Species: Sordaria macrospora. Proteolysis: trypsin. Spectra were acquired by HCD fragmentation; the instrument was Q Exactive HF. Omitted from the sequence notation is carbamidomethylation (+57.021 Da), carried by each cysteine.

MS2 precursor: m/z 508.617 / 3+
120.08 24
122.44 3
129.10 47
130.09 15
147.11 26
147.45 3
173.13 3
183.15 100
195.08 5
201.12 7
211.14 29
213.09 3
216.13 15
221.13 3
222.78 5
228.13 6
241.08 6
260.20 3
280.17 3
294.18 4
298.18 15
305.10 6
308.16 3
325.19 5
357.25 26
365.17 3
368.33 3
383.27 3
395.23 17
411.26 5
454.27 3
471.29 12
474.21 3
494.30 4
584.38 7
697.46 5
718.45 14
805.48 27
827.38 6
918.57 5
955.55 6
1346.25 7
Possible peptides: {"[Gln->pyro-Glu]-QEISKEELLNPIK": "99%"}
Modified residues: cyclisation to pyroglutamate on the N-terminus
Matched intensity: 34%
Backbone bonds with an ion: 8 of 12
Species: Sordaria macrospora
Stretches of unproven order: Q1-E2, I3-K5
Fragment matches: 129.10 -> y1-H2O, 130.09 -> y1-NH3, 147.11 -> y1, 213.09 -> a2, 241.08 -> b2, 260.20 -> y2, 325.19 -> int. LNP, 357.25 -> y3, 454.27 -> y4-NH3, 471.29 -> y4, 584.38 -> y5, 697.46 -> y6, 827.38 -> b7, 955.55 -> y8